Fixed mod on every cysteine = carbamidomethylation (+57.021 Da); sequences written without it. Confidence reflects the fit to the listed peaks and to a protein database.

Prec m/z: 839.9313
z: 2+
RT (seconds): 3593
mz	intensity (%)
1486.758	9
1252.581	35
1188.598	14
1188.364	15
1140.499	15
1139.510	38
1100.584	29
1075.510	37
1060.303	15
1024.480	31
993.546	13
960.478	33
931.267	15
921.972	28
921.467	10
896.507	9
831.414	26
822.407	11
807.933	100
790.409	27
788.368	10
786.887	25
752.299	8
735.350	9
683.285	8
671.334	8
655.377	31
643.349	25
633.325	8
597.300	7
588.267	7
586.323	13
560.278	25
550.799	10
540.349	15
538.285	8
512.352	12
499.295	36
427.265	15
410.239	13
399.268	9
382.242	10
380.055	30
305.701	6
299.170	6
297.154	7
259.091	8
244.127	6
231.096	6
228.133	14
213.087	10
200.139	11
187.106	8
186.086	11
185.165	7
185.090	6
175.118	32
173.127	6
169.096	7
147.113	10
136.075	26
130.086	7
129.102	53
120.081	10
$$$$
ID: KANLLDSM[+15.9949]FGSPGGLR
Confidence: 99%
Chemical formula: C72H119N21O23S | Share of listed intensity explained: 51% | Bonds covered: 9 of 15 | Protein match: POZ-, AT hook-, and zinc finger-containing protein 1 (PATZ1, Q9HBE1) | Location: 272-287 | Species: Homo sapiens | Observed mass: 1677.848 Da
Ions assigned:
- 120.081: F immonium
- 175.118: y1
- 200.139: b2
- 228.133: int GGL
- 297.154: b3-NH3
- 299.170: int ANL
- 399.268: a4
- 410.239: b4-NH3
- 427.265: b4
- 499.295: y5
- 512.352: a5
- 540.349: b5
- 586.323: y6
- 643.349: y7
- 655.377: b6
- 790.409: y8
- 807.933: prec-CH4SO^2
- 831.414: prec-NH3^2
- 1024.480: y10
- 1075.510: b10-H2O
- 1139.510: y11
- 1188.598: y12-CH4SO
- 1252.581: y12
- 1486.758: y15-CH4SO

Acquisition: Sample from Homo sapiens. The sample: method: label-free. Digestion: trypsin. For these spectra the fragmentation method was HCD.